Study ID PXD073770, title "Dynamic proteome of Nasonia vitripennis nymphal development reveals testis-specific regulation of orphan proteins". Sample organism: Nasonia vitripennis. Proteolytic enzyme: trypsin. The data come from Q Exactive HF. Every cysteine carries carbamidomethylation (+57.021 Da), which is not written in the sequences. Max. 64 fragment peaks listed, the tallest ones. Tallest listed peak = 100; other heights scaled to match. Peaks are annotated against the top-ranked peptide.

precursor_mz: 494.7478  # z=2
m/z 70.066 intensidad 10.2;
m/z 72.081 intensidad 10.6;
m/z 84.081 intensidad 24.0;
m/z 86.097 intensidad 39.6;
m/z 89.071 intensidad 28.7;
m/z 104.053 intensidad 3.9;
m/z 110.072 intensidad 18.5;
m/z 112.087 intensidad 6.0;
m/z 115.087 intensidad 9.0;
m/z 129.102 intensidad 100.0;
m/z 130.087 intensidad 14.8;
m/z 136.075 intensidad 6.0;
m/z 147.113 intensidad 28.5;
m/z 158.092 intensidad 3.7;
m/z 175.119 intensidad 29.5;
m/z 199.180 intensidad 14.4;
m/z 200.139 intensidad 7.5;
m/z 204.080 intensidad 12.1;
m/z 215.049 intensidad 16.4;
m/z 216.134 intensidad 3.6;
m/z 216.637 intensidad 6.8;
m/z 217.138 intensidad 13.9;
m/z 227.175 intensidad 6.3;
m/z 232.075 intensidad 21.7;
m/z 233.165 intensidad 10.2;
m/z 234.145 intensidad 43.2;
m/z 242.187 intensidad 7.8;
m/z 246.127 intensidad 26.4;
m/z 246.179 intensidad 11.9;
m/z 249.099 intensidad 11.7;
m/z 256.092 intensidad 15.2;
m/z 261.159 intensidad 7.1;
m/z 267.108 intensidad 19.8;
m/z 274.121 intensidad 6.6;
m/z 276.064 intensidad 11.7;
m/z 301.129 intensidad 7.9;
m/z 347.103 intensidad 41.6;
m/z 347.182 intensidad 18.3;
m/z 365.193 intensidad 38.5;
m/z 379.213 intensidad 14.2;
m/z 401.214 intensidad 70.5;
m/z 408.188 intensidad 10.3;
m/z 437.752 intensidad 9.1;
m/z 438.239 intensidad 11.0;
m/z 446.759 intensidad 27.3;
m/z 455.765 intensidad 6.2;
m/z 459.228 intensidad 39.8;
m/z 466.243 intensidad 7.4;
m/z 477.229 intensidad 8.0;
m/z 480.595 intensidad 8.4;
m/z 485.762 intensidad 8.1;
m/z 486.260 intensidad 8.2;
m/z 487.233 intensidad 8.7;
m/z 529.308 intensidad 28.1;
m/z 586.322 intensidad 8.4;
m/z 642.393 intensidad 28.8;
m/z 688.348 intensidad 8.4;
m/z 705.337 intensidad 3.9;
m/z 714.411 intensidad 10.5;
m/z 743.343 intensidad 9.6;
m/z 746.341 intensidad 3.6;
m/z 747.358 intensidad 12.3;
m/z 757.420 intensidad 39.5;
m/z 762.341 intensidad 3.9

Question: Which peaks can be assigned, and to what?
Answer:
70.07  immonium P
84.08  immonium K-NH3
86.10  immonium L/I
112.09  immonium R-NH3
158.09  y1-NH3
175.12  y1
204.08  a2
232.08  b2
347.10  b3
379.21  y6^2+
401.21  y3
459.23  y7^2+
529.31  y4
642.39  y5
757.42  y6

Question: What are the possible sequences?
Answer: ACDLKPER
Confidence in the match: confident, 99%

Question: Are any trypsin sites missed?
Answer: No missed cleavages.